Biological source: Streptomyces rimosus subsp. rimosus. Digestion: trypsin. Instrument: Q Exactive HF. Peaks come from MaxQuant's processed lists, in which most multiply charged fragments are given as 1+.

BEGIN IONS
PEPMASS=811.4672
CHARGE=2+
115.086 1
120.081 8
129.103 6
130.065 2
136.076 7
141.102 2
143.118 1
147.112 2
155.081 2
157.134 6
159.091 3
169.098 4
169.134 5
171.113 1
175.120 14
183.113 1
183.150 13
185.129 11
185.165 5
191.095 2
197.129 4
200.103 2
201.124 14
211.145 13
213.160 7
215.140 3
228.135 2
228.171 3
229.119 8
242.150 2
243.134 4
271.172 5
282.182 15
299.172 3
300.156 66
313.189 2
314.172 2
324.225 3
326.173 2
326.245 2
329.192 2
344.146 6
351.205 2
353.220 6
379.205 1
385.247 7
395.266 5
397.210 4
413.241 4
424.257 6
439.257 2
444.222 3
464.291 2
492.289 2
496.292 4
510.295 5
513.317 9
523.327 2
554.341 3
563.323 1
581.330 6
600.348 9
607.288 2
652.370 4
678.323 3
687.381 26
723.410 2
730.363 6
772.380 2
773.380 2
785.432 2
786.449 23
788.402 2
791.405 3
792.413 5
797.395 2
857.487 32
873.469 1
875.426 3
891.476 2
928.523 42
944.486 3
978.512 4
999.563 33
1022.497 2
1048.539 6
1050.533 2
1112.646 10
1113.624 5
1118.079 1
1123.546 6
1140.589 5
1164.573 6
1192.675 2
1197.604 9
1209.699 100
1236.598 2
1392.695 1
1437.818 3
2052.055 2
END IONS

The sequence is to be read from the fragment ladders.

The precursor sits at m/z 811.4672 with charge 2+, so the neutral mass is 1620.920 Da.

y ladder from the C-terminus, baseline water + proton = 19.018:
y1 175.120: +156.102 = R
y? 513.317: +338.197 = a gap, not read here
y? 600.348: +87.031 = S
y? 687.381: +87.033 = S
y? 786.449: +99.068 = V
y? 857.487: +71.038 = A
y? 928.523: +71.036 = A
y? 999.563: +71.040 = A
y? 1112.646: +113.083 = L/I
y? 1209.699: +97.053 = P
y? 1437.818: +228.119 = a gap (could be D + L/I, or E + V, in either order)
Delta mass, final y ion to intact peptide (MH+): 184.11 = a gap (could be A + L/I, in either order)

From a start of one proton (1.007), the b ions read from the N-terminal end:
b2 185.129: +184.122 = a gap (could be A + L/I, in either order)
b3 300.156: +115.027 = D
b4 413.241: +113.085 = L/I
b5 510.295: +97.054 = P

Reading, N- to C-terminus: {184.122}DLPLAAAVSS{338.197}R (unresolved stretches are given as masses). L is written for L/I.

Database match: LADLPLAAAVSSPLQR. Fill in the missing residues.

LA weighs 184.121, for the gap of 184.122.
PLQ weighs 338.195, for the gap of 338.197.
The peptide's calculated mass is 1620.920 Da.

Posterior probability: 99%
Assignments: 143.118 [int. AV-CO], 157.134 [a2], 171.113 [int. AV], 175.120 [y1], 183.150 [int. LP-CO], 185.129 [b2], 201.124 [int. DL-CO], 211.145 [int. LP], 229.119 [int. DL], 242.150 [int. LQ], 282.182 [int. PLA], 300.156 [b3], 313.189 [int. AAAV], 326.173 [int. DLP], 353.220 [int. PLAA], 385.247 [a4], 395.266 [int. LPLA], 397.210 [int. ADLP], 413.241 [b4], 424.257 [int. PLAAA], 439.257 [int. DLPL], 496.292 [y4-NH3], 510.295 [b5], 513.317 [y4], 523.327 [int. PLAAAV], 600.348 [y5], 687.381 [y6], 786.449 [y7], 857.487 [y8], 928.523 [y9], 999.563 [y10], 1112.646 [y11], 1192.675 [y12-NH3], 1209.699 [y12], 1437.818 [y14]